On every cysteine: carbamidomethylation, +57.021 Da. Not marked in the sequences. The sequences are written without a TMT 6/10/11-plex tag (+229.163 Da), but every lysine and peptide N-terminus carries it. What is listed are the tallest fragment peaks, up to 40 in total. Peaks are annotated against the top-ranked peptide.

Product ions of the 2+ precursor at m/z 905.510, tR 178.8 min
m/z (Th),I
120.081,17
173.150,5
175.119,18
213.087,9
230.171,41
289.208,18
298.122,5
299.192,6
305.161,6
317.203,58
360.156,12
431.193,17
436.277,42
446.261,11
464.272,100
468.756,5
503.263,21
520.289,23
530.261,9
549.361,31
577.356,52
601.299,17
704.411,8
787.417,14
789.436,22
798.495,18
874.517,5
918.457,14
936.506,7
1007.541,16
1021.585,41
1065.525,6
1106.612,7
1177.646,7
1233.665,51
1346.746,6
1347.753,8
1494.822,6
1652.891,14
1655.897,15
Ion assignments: b2+ = 464.272 | b1+ = 317.203 | b3+ = 577.356 | y11+ = 1233.665 | a2+ = 436.277 | y9+ = 1021.585 | tag ion = 230.171 | a3+ = 549.361 | y4+ = 520.289 | b5+ = 789.436 | y4-NH3+ = 503.263 | y1+ = 175.119 | a1+ = 289.208 | immonium F = 120.081 | internal PDFAVA = 601.299 | internal PDFA = 431.193 | b7+ = 1007.541 | internal PDF = 360.156 | b2-H2O+ = 446.261 | internal PDFAV = 530.261 | internal PD = 213.087 | y6+ = 704.411 | y12+ isotope = 1347.753 | b9+ = 1177.646 | b6+ = 936.506 | b8+ = 1106.612 | y12+ = 1346.746 | y2-NH3+ = 305.161 | y8+ = 874.517
Candidate sequences:
1) SFIPDFAVAIPTFR	confident
Mods: only the fixed ones
Formula: C85[13C]4H133N18[15N]O21
Backbone bonds with an ion: 10 of 13
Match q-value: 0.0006
Protein: Collagen alpha-3(VI) chain (COL6A3, P12111)
Species: Homo sapiens
Precursor neutral mass: 1809.005 Da
Cleavage: one end was not made by the enzyme
Order not fixed by the main ion series: P4-D5, P11-F13

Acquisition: Organism(s): Homo sapiens. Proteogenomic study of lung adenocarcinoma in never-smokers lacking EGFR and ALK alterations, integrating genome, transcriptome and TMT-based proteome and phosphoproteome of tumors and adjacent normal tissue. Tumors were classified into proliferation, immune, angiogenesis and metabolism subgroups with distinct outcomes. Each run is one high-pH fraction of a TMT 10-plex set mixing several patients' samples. Proteins were subjected to digestion with trypsin. Run on Q Exactive, fragmented with HCD.